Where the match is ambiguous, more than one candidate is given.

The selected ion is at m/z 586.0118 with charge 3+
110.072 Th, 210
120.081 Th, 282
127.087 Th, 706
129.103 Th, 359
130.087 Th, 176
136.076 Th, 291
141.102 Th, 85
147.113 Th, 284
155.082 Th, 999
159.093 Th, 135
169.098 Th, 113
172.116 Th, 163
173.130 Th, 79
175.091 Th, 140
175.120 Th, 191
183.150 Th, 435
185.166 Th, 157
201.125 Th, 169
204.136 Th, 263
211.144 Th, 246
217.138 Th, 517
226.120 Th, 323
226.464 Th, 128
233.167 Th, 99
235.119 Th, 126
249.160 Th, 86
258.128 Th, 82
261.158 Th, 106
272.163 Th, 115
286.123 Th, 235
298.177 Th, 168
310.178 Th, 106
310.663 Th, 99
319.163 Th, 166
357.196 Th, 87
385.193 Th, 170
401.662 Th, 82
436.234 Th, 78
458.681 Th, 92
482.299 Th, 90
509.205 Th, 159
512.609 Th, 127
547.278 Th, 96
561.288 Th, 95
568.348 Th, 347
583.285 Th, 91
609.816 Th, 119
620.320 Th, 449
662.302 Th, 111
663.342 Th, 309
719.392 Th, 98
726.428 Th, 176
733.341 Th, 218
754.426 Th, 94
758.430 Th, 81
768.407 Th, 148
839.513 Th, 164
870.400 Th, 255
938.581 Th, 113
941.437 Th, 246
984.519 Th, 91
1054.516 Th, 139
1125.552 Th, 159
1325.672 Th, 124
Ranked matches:
1. RLLNATGIVVVPGSGFR (confidence 98%)
Calculated monoisotopic mass: 1755.0155 Da
Error: -1.1 ppm
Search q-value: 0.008
Observed mass: 1755.014 Da
Order taken from the database: R1-N4, T6-G7, P12-F16
Ions assigned:
* 175.12 = y1 +R
* 620.32 = y6
* 310.66 = y6++
* 719.39 = y7 +V
* 249.16 = b4++
* 568.35 = b5 +A
* 726.43 = b7 +TG
* 839.51 = b8 +I
* 938.58 = b9 +V
* 127.09 = b2-NH3++
* 272.16 = TGI internal
* 120.08 = imm F

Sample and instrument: The peptides come from proteins digested with trypsin. Fragmentation: HCD.